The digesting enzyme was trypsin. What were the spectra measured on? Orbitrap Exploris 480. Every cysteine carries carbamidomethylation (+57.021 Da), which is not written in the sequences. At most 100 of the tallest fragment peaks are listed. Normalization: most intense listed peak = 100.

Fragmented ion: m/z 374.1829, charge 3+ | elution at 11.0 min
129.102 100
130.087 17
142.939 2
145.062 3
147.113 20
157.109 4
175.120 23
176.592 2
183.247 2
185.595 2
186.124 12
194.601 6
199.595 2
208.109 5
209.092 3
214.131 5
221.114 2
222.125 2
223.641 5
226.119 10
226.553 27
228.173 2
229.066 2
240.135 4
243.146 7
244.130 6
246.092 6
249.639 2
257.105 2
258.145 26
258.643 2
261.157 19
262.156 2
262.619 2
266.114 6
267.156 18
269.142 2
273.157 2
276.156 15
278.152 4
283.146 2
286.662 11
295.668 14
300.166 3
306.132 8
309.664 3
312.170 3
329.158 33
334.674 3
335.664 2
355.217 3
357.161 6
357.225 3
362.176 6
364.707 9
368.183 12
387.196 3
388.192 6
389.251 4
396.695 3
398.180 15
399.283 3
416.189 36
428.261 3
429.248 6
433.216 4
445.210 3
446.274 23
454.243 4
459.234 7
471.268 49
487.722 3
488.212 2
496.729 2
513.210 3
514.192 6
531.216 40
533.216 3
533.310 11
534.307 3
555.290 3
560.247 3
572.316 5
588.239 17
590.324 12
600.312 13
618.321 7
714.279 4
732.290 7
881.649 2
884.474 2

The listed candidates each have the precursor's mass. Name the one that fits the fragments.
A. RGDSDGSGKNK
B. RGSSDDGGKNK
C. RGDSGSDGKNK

RGDSDGSGKNK, choice A. Number of matched b and y ions: 18 for A, 12 for B and 12 for C.

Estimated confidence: 0.99
Labelled peaks: 129.102 (y1-H2O); 130.087 (y1-NH3); 145.062 (internal GS); 147.113 (y1); 186.124 (internal GK); 199.595 (b4-H2O++); 214.131 (b2); 223.641 (y4++); 243.146 (y2-H2O); 244.130 (y2-NH3); 257.105 (b5-H2O++); 258.643 (y5-NH3++); 261.157 (y2); 266.114 (b5++); 267.156 (y5++); 273.157 (internal SGK); 286.662 (y6-H2O++); 295.668 (y6++); 300.166 (internal GKN); 329.158 (b3); 368.183 (parent-H2O+++); 388.192 (a4); 389.251 (y3); 396.695 (y8++); 398.180 (b4-H2O); 416.189 (b4); 428.261 (y4-H2O); 429.248 (y4-NH3); 445.210 (y9-H2O++); 446.274 (y4); 487.722 (b10++); 513.210 (b5-H2O); 514.192 (b5-NH3); 531.216 (b5); 533.310 (y5); 560.247 (a6); 572.316 (y6-H2O); 588.239 (b6); 590.324 (y6); 714.279 (b8-H2O); 732.290 (b8)